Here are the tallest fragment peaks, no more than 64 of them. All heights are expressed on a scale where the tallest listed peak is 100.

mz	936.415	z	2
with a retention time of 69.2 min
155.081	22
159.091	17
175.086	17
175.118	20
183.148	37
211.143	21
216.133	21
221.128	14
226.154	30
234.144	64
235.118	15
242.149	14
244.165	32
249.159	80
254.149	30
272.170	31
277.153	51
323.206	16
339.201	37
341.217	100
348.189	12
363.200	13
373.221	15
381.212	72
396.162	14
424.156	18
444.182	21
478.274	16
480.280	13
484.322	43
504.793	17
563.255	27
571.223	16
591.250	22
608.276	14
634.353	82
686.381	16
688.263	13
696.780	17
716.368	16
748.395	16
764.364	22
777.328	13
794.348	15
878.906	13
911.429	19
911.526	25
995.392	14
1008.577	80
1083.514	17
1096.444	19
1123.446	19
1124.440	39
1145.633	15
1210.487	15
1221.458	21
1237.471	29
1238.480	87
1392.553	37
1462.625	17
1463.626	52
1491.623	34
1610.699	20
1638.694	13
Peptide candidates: {"DGDRFWW[+31.9898]ENPGVFSK": "highly likely"}
Molecular formula: C86H114N22O26 | Share of listed intensity explained: 45% | Source protein: Myeloperoxidase (Mpo, P11247) | Position in protein: 648-662 | Species: Mus musculus | Measured neutral mass: 1870.815 Da | Residues whose order the peaks leave open: G2-R4, P10-G11, S14-K15
Annotated peaks: b9 = 1238.480; y6 = 634.353; y3 = 381.212; y2 = 234.144; a12 = 1463.626; b8 = 1124.440; b11 = 1392.553; b12 = 1491.623; internal PGV = 254.149; a5 = 563.255; b5 = 591.250; b9-NH3 = 1221.458; y2-H2O = 216.133; b4 = 444.182; a13 = 1610.699; a8 = 1096.444; b11++ = 696.780; immonium W = 159.091; y7 = 748.395; a9 = 1210.487; b7 = 995.392; y3-H2O = 363.200; b11-NH3++ = 688.263; b6 = 777.328; y14++ = 878.906; y4 = 480.280; b13 = 1638.694

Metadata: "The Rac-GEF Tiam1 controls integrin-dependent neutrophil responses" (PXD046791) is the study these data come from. The sample was prepared from Mus musculus. Recorded for this sample: material: neutrophils; treatment: fMLP; bait GST-Rac1-G15A; extract: GST-Rac1-G15A pull-down, high-pH reversed-phase fractions. Digestion was done with trypsin. Acquired on Orbitrap Fusion Lumos with HCD.